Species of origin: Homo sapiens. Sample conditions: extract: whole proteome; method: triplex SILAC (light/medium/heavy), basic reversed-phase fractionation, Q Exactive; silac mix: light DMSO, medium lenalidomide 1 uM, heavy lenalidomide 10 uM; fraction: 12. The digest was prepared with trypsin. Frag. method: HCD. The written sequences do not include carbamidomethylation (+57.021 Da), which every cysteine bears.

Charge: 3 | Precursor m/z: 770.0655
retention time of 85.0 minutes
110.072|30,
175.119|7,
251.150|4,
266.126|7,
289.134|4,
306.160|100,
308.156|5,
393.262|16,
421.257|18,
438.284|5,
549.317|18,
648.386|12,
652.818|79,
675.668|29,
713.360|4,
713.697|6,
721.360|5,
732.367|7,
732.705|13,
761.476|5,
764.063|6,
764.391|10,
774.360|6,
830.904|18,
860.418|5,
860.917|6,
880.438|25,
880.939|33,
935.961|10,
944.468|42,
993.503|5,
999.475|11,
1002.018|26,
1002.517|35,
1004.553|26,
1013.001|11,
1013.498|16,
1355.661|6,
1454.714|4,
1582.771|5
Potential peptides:
1) LGLHQVLQDLREIENEDMR	90%
Modifications: none
Molecular formula: C97H162N30O33S
Calculated mass: 2307.1641 Da
Mass error: +4.6 ppm
Explained intensity: 92%
Bonds covered: 10 of 18
Measured neutral mass: 2307.175 Da
Order taken from the database: Q8-D9, L10-D17
Ions assigned: 110.072 is imm H; 175.119 is y1; 251.150 is int. LH; 266.126 is int. HQ; 289.134 is y2-NH3; 306.160 is y2; 393.262 is a4; 421.257 is b4; 549.317 is b5; 648.386 is b6; 652.818 is y10 2+; 675.668 is y16 3+; 713.360 is y17 3+; 713.697 is y17 3+ 13C; 732.367 is y18 3+; 732.705 is y18 3+ 13C; 761.476 is b7; 764.063 is precursor-H2O 3+; 764.391 is precursor-NH3 3+; 774.360 is y12 2+; 830.904 is y13 2+; 880.438 is y14 2+; 880.939 is y14 2+ 13C; 935.961 is y15-NH3 2+; 944.468 is y15 2+; 993.503 is b17-NH3 2+; 1002.018 is b17 2+; 1002.517 is b17 2+ 13C; 1004.553 is b9; 1013.001 is y16 2+; 1013.498 is y16 2+ 13C